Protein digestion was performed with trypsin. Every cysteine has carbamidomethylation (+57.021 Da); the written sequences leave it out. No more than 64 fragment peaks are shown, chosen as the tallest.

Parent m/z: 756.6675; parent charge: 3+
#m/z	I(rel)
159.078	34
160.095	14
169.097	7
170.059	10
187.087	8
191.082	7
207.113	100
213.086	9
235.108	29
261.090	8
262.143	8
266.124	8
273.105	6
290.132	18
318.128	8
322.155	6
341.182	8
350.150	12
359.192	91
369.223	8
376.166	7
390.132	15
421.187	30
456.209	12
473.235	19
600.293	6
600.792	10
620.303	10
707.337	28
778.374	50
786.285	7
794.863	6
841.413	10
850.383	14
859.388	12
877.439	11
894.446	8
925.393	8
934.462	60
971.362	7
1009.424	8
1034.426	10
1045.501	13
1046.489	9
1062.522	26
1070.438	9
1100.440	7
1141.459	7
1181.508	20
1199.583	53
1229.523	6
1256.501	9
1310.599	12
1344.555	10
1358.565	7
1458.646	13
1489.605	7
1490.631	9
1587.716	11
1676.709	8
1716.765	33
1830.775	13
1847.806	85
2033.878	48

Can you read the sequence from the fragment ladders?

Precursor m/z 756.6675, charge 3+, neutral mass 2266.981 Da.

y series read C-terminus first; origin at water plus a proton (19.018):
y2 262.143: +243.125 = a mass that would fit D + K, or R + S
y3 359.192: +97.049 = P
y4 473.235: +114.043 = N
y5 620.303: +147.068 = F
y6 707.337: +87.034 = S
y7 778.374: +71.037 = A
y8 877.439: +99.065 = V
y9 934.462: +57.023 = G
y10 1062.522: +128.060 = Q
y11 1199.583: +137.061 = H
y 1587.716: +388.133 = a stretch that the mass alone does not identify
y 1716.765: +129.049 = E
y 1847.806: +131.041 = M
y 2033.878: +186.072 = W
Spacing between the final y ion and MH+: 234.11 = a mass that would fit A + Y, or F + S, or H + P

b ladder (N-terminus first), start = proton (1.007):
b2 235.108: +234.101 = a mass that would fit A + Y, or F + S, or H + P
b3 421.187: +186.079 = W
b 1490.631: +1069.444 = a stretch that the mass alone does not identify

These steps get as far as [gap 234.101]WME[gap 388.133]HQGVASFNP[gap 243.125], leaving the gaps open.

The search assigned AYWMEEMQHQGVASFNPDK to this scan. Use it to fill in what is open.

234.101 Da is AY, whose residues add up to 234.100.
388.133 Da is EMQ, whose residues add up to 388.142.
243.125 Da is DK, whose residues add up to 243.122.
Calculated mass 2266.978 Da; observed 2266.981 Da.

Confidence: 99%
Explained peaks:
207.113	a2
359.192	y3
1847.806	y16
934.462	y9
1199.583	y11
778.374	y7
2033.878	y17
159.078	int. AS
1716.765	y15
421.187	b3
235.108	b2
707.337	y6
1062.522	y10
473.235	y4
290.132	int. WM-CO
390.132	int. MEE
1830.775	y16-NH3
1045.501	y10-NH3
456.209	y4-NH3
350.150	int. YW
1587.716	y14
877.439	y8
620.303	y5
1490.631	b12
213.086	int. PD
262.143	y2
261.090	int. ME
341.182	y3-H2O
266.124	int. QH
318.128	int. WM
600.293	y11^2
322.155	int. YW-CO